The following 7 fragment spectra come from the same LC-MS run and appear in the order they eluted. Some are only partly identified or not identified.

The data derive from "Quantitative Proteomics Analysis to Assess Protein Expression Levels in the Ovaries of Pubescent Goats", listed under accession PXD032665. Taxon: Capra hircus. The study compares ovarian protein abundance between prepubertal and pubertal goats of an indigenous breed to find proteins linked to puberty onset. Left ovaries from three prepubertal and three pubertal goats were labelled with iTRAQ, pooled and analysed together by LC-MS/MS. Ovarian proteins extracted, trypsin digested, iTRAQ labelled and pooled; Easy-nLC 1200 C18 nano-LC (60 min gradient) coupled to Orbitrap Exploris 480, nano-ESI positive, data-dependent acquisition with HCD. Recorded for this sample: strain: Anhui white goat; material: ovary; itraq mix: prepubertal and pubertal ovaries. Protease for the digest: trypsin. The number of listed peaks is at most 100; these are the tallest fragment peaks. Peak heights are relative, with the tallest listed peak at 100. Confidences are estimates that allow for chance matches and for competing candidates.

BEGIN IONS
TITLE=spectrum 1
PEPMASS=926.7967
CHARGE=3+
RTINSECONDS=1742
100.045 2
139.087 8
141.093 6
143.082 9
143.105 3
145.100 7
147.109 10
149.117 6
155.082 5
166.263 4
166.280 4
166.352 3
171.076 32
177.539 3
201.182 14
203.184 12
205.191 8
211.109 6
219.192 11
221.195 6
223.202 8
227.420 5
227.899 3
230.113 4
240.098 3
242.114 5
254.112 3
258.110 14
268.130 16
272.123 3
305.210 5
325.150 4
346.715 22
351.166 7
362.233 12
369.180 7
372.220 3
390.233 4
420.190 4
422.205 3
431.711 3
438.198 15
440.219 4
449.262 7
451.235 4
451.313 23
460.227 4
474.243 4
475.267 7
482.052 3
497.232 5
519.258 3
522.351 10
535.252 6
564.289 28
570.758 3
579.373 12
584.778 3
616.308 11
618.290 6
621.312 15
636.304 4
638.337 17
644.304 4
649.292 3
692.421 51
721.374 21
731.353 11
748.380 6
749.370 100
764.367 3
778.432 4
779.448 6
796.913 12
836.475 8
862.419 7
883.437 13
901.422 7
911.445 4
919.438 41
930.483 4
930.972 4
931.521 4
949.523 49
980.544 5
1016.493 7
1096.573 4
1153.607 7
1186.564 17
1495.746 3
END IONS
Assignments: [(143.082, "internal P[+15.9949]G-CO"), (155.082, "internal GP"), (171.076, "internal P[+15.9949]G"), (230.113, "internal GTA"), (240.098, "internal P[+15.9949]GS-H2O"), (242.114, "internal QP[+15.9949]"), (254.112, "internal P[+15.9949]GT-H2O"), (258.110, "internal P[+15.9949]GS"), (268.130, "internal P[+15.9949]GP"), (272.123, "internal P[+15.9949]GT"), (305.210, "whole tag"), (325.150, "internal GPP[+15.9949]G"), (346.715, "y4^2+"), (362.233, "b1"), (390.233, "y5^2+"), (438.198, "internal P[+15.9949]GPP[+15.9949]G"), (449.262, "b2"), (451.313, "y1"), (475.267, "y7^2+"), (497.232, "internal PP[+15.9949]GTAG"), (522.351, "y2"), (535.252, "internal P[+15.9949]GPP[+15.9949]GP"), (564.289, "b3"), (579.373, "y3"), (621.312, "b4"), (692.421, "y4"), (721.374, "a5"), (731.353, "b5-H2O"), (748.380, "y13^2+"), (749.370, "b5"), (779.448, "y5"), (796.913, "y14^2+"), (836.475, "y6"), (862.419, "b6"), (901.422, "b7-H2O"), (919.438, "b7"), (930.483, "y17^2+"), (931.521, "y7-H2O"), (949.523, "y7"), (1016.493, "b8"), (1096.573, "y8"), (1153.607, "y9"), (1186.564, "b10"), (1495.746, "y13")]
Top candidate: [+304.2054]-GSDGQP[+15.9949]GPP[+15.9949]GPP[+15.9949]GTAGFP[+15.9949]GSP[+15.9949]GAK[+304.2054]
Estimated confidence: 75%
Neutral mass: 2777.368 Da

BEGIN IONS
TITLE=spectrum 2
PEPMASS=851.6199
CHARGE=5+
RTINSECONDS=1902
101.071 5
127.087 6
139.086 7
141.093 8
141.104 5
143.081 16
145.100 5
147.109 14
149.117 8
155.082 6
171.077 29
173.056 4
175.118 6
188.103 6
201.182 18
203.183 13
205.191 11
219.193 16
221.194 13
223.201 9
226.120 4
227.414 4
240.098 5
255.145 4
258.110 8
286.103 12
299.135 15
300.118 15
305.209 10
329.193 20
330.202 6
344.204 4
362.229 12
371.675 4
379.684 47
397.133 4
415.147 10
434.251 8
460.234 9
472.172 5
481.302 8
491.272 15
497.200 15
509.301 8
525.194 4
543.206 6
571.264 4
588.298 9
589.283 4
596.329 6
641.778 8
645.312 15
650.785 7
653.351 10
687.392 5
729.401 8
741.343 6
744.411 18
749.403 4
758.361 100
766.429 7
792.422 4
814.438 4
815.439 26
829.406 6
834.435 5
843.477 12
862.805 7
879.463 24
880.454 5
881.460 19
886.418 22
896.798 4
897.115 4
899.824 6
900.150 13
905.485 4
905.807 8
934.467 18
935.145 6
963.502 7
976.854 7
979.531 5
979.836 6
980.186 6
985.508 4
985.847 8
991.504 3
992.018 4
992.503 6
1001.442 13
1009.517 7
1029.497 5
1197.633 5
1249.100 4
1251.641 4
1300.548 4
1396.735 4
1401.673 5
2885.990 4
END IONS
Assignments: nothing assigned
Top candidate: no reliable match
Neutral mass: 4253.063 Da

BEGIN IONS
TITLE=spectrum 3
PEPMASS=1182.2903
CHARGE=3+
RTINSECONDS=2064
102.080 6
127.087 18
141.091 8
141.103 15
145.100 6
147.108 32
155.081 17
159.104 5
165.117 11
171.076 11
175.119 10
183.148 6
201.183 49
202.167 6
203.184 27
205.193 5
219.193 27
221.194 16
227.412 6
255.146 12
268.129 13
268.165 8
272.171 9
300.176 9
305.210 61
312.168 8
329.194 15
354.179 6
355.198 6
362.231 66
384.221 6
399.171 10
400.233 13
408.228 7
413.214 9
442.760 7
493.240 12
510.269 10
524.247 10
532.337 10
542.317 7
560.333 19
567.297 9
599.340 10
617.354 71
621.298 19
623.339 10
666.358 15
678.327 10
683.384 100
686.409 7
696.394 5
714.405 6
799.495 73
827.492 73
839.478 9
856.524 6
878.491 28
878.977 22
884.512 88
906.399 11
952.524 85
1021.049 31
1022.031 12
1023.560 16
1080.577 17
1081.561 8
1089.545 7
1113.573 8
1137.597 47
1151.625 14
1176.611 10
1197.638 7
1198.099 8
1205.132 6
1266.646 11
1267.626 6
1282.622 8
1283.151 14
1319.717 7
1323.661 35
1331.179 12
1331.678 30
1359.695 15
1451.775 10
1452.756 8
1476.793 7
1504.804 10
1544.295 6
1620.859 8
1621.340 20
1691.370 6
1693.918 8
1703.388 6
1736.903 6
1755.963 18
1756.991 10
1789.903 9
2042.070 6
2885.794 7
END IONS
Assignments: [(127.087, "internal GP-CO"), (155.081, "internal GP"), (171.076, "internal P[+15.9949]G"), (175.119, "y1"), (255.146, "y2-NH3"), (268.129, "internal GPP[+15.9949]"), (268.165, "internal GPI"), (272.171, "y2"), (305.210, "whole tag"), (312.168, "y3-NH3"), (329.194, "y3"), (354.179, "internal PAGQ"), (355.198, "internal P[+15.9949]GIA"), (362.231, "b1"), (400.233, "y4"), (493.240, "internal PP[+15.9949]GPAG"), (524.247, "internal P[+15.9949]GPAGQ"), (532.337, "a3"), (542.317, "b3-H2O"), (560.333, "b3"), (599.340, "b4-H2O"), (617.354, "b4"), (666.358, "y7-NH3"), (683.384, "y7"), (686.409, "a5"), (696.394, "b5-H2O"), (714.405, "b5"), (799.495, "a6"), (827.492, "b6"), (839.478, "y9"), (856.524, "a7"), (878.491, "y16^2+"), (884.512, "b7"), (952.524, "y10"), (1021.049, "y19^2+"), (1023.560, "y11"), (1080.577, "y12"), (1113.573, "y21^2+"), (1137.597, "y13"), (1151.625, "b10"), (1176.611, "precursor-NH3^3+"), (1266.646, "y14"), (1319.717, "b12"), (1323.661, "y15"), (1331.179, "y26^2+"), (1331.678, "y26^2+ M+1"), (1359.695, "y27^2+"), (1504.804, "b14"), (1755.963, "y16"), (1789.903, "b17")]
Top candidate: [+304.2054]-GPTGPIGPP[+15.9949]GPAGQP[+15.9949]GDK[+304.2054]GEGGAP[+15.9949]GVP[+15.9949]GIAGPR
Estimated confidence: 70%
Neutral mass: 3543.849 Da

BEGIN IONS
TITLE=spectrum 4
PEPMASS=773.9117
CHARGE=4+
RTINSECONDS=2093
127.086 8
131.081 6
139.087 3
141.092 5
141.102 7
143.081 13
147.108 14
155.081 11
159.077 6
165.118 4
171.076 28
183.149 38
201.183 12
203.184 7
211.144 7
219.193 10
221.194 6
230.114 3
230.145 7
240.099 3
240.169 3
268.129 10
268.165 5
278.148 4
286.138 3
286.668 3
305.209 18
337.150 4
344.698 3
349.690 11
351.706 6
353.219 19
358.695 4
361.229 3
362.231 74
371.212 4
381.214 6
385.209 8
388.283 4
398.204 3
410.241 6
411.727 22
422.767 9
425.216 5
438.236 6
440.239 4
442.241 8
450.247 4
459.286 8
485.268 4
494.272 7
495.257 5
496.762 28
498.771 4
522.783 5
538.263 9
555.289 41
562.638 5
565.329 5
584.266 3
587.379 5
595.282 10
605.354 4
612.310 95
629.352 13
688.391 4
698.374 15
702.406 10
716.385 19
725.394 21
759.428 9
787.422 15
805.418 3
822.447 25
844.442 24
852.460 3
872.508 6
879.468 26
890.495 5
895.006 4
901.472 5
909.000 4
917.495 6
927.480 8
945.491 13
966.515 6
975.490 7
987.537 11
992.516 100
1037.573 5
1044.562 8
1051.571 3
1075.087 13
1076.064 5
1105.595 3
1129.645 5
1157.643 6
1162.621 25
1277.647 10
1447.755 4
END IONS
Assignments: [(127.086, "internal PG-CO"), (131.081, "internal SA-CO"), (143.081, "internal P[+15.9949]G-CO"), (155.081, "internal PG"), (159.077, "internal SA"), (171.076, "internal P[+15.9949]G"), (183.149, "internal PI-CO"), (211.144, "internal PI"), (230.114, "internal AGT"), (268.129, "internal PP[+15.9949]G"), (268.165, "internal GPI"), (278.148, "y5^2+"), (286.138, "internal DGL"), (362.231, "b1"), (381.214, "internal LP[+15.9949]GP"), (398.204, "internal NGLP[+15.9949]"), (411.727, "y8^2+"), (425.216, "y4-NH3"), (438.236, "internal P[+15.9949]GPIG"), (440.239, "y9^2+"), (442.241, "y4"), (459.286, "b2"), (496.762, "y10^2+"), (538.263, "y5-NH3"), (555.289, "y5"), (587.379, "internal PGK[+304.2054]"), (595.282, "y6-NH3"), (605.354, "internal GK[+304.2054]D"), (612.310, "y6"), (629.352, "b4"), (688.391, "a5"), (698.374, "b5-H2O"), (702.406, "internal PGK[+304.2054]D"), (716.385, "b5"), (725.394, "y7"), (759.428, "a6"), (787.422, "b6"), (805.418, "y8-NH3"), (822.447, "y8"), (844.442, "b7"), (852.460, "b13^2+"), (872.508, "internal PGK[+304.2054]DGL"), (879.468, "y9"), (909.000, "b14^2+"), (917.495, "a8"), (927.480, "b8-H2O"), (945.491, "b8"), (975.490, "y10-NH3"), (992.516, "y10"), (1105.595, "y11"), (1162.621, "y12")]
Top candidate: [+304.2054]-GPP[+15.9949]GSAGTPGK[+304.2054]DGLNGLP[+15.9949]GPIGP[+15.9949]P[+15.9949]GPR
Estimated confidence: 70%
Neutral mass: 3091.618 Da

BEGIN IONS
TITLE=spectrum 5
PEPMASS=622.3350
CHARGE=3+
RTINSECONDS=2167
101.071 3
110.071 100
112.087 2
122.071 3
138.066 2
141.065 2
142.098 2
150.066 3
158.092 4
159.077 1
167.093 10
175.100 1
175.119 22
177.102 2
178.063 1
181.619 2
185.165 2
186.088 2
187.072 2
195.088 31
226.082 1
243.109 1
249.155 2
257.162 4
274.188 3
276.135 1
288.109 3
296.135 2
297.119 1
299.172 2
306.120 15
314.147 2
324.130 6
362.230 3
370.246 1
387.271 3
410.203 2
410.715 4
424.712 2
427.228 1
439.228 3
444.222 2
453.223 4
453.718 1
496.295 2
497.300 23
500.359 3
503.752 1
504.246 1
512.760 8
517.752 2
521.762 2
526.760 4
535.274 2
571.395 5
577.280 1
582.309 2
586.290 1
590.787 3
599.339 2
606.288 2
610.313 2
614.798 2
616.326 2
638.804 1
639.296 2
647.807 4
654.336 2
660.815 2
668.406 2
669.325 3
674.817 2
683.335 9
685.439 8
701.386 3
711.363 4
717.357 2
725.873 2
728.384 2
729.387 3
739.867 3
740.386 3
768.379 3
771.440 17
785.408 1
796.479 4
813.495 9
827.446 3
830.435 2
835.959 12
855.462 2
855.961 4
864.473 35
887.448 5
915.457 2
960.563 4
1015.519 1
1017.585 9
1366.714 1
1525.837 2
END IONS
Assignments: [(101.071, "imm(Q)"), (110.071, "imm(H)"), (112.087, "imm(R-NH3)"), (158.092, "y1-NH3"), (159.077, "internal GE-CO"), (175.119, "y1"), (186.088, "internal NA"), (187.072, "internal GE"), (243.109, "internal QN"), (257.162, "y2-NH3"), (274.188, "y2"), (276.135, "internal FQ"), (299.172, "internal NAL"), (314.147, "internal QNA"), (370.246, "y3-NH3"), (387.271, "y3"), (424.712, "b4^2+"), (427.228, "internal QNAL"), (444.222, "b5-H2O^2+"), (453.223, "b5^2+"), (500.359, "y4"), (517.752, "b6-H2O^2+"), (526.760, "b6^2+"), (571.395, "y5"), (582.309, "y10-NH3^2+"), (590.787, "b7^2+"), (616.326, "precursor-H2O^3+"), (638.804, "b8-H2O^2+"), (639.296, "b8-NH3^2+"), (647.807, "b8^2+"), (668.406, "y6-NH3"), (674.817, "b9-NH3^2+"), (683.335, "b9^2+"), (685.439, "y6"), (739.867, "b10^2+"), (796.479, "y7-NH3"), (813.495, "y7"), (887.448, "b5-H2O"), (960.563, "y8"), (1017.585, "y9"), (1366.714, "y12")]
Top candidate: [+304.2054]-H[+57.0215]GEYGFQNALIVR
Estimated confidence: 40%
Could also be: [+304.2054]-HGE[+57.0215]YGFQNALIVR, probability 35%
Too few site-determining ions to place the modification firmly.
Neutral mass: 1863.983 Da

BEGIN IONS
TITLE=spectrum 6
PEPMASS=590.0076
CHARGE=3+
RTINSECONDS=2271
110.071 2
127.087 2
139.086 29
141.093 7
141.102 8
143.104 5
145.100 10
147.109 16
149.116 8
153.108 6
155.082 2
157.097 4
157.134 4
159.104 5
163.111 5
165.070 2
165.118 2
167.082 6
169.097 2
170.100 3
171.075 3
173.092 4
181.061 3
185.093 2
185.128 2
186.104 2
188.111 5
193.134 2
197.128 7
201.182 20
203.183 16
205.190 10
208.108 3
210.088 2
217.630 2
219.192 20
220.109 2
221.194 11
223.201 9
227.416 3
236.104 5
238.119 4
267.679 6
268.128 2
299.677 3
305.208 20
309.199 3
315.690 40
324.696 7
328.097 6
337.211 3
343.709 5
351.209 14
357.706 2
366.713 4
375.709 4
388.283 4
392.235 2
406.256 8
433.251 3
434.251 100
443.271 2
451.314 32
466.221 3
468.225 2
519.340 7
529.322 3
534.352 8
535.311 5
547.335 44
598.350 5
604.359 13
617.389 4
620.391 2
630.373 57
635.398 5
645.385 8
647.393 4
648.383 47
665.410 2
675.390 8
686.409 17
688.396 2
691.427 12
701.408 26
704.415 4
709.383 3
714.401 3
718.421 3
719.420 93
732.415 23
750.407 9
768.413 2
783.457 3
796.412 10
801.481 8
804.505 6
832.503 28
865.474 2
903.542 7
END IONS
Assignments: [(139.086, "internal PS[-18.0106]-CO"), (141.102, "internal AP-CO"), (155.082, "internal TA-H2O"), (157.134, "internal AL-CO"), (167.082, "internal PS[-18.0106]"), (169.097, "internal AP"), (171.075, "internal S[-18.0106]T"), (173.092, "internal TA"), (185.128, "internal AL"), (220.109, "internal APS[-18.0106]-H2O"), (238.119, "internal APS[-18.0106]"), (267.679, "y2-CH4SO^2+"), (268.128, "internal PS[-18.0106]T"), (299.677, "y2^2+"), (305.208, "whole tag"), (375.709, "y4-H2O^2+"), (406.256, "a1"), (434.251, "b1"), (451.314, "y1"), (519.340, "a2"), (529.322, "b2-H2O"), (534.352, "y2-CH4SO"), (547.335, "b2"), (598.350, "y2"), (620.391, "a3"), (630.373, "b3-H2O"), (635.398, "y3-CH4SO"), (648.383, "b3"), (691.427, "a4"), (701.408, "b4-H2O"), (704.415, "y4-CH4SO"), (719.420, "b4"), (750.407, "y4-H2O"), (768.413, "y4"), (804.505, "a5"), (832.503, "b5"), (865.474, "y5"), (903.542, "b6")]
Top candidate: [+304.2054]-EITALAPS[-18.0106]TM[+15.9949]K[+304.2054]
Estimated confidence: 60%
Could also be: [+304.2054]-EITALAPST[-18.0106]M[+15.9949]K[+304.2054], probability 30%
Too few site-determining ions to place the modification firmly.
Neutral mass: 1767.001 Da

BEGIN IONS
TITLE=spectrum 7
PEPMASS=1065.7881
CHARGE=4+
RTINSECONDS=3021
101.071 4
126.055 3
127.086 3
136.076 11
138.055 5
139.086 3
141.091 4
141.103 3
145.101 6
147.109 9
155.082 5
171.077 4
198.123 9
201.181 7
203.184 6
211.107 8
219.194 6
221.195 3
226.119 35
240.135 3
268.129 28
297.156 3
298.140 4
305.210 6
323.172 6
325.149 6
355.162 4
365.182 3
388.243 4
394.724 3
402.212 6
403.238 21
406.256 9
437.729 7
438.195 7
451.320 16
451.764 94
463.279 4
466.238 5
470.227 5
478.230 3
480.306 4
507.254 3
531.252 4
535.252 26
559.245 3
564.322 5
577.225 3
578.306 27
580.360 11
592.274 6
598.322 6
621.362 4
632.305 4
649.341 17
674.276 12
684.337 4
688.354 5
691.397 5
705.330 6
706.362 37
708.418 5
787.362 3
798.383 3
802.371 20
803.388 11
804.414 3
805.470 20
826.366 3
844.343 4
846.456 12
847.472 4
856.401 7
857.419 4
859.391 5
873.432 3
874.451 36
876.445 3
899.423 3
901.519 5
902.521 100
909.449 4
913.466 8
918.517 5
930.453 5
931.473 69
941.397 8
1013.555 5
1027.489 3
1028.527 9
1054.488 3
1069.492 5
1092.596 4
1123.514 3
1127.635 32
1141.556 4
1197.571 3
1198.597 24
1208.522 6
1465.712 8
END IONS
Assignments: [(101.071, "imm(Q)"), (127.086, "internal GP-CO"), (136.076, "imm(Y)"), (155.082, "internal GP"), (171.077, "internal P[+15.9949]G"), (198.123, "internal PQ-CO"), (211.107, "internal PP[+15.9949]"), (226.119, "internal PQ"), (268.129, "internal GPP[+15.9949]"), (297.156, "internal AGPA"), (305.210, "whole tag"), (323.172, "internal PQP"), (325.149, "internal GPP[+15.9949]G"), (355.162, "internal PQE"), (365.182, "internal PP[+15.9949]GP"), (394.724, "y4-NH3^2+"), (403.238, "y4^2+"), (406.256, "b1"), (438.195, "internal P[+15.9949]GPP[+15.9949]G"), (451.320, "y1"), (451.764, "y5^2+"), (463.279, "b2"), (478.230, "internal PP[+15.9949]GPP[+15.9949]"), (535.252, "internal PP[+15.9949]GPP[+15.9949]G"), (559.245, "internal PPSGGY"), (564.322, "y7^2+"), (577.225, "internal PSGGYD"), (578.306, "b3"), (580.360, "y2"), (649.341, "b4"), (688.354, "b5-H2O"), (691.397, "y3-NH3"), (706.362, "b5"), (708.418, "y3"), (805.470, "y4"), (846.456, "a7"), (874.451, "b7"), (902.521, "y5"), (913.466, "b8-H2O"), (931.473, "b8"), (1013.555, "y6-NH3"), (1028.527, "b9"), (1127.635, "y7"), (1141.556, "b10"), (1198.597, "b11"), (1465.712, "b14")]
Top candidate: [+304.2054]-TGDAGPAGPP[+15.9949]GPP[+15.9949]GPP[+15.9949]GPP[+15.9949]GPPSGGYDLSFLPQPPQEK[+304.2054]
Estimated confidence: 30%
Neutral mass: 4259.123 Da